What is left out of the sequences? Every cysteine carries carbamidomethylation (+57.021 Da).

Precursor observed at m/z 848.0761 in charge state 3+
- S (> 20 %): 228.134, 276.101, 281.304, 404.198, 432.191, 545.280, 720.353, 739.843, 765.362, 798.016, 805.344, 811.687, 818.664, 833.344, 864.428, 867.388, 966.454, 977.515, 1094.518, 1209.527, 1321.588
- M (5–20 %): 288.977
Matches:
* M[Oxidation]QGVLGYVILNEDGAVM[Oxidation]NSSGDLK (good, 90%)
Chemical formula: C107H176N28O39S2 | Precursor mass error: -1.0 ppm | Matched intensity: 69% | Organism: Ramazzottius varieornatus | Observed mass: 2541.206 Da | Residues the ladder does not order: M1-Q2, G3-V4, G6-Y7, L10-D13, G14-A15, N18-K24
Annotation: 228.134 -> int(LN), 276.101 -> b2, 404.198 -> a4, 432.191 -> b4, 545.280 -> b5, 720.353 -> y7, 765.362 -> b7, 864.428 -> b8, 867.388 -> y8, 966.454 -> y9, 977.515 -> b9, 1094.518 -> y11

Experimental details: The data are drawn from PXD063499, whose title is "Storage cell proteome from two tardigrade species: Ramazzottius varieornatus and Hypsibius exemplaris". The study's record names Ramazzottius varieornatus and Hypsibius exemplaris. Sample details: material: storage cells; treatment: starved 48 h. Digestion was done with trypsin. The instrument in this experiment was Orbitrap Exploris 480; ions were fragmented by HCD.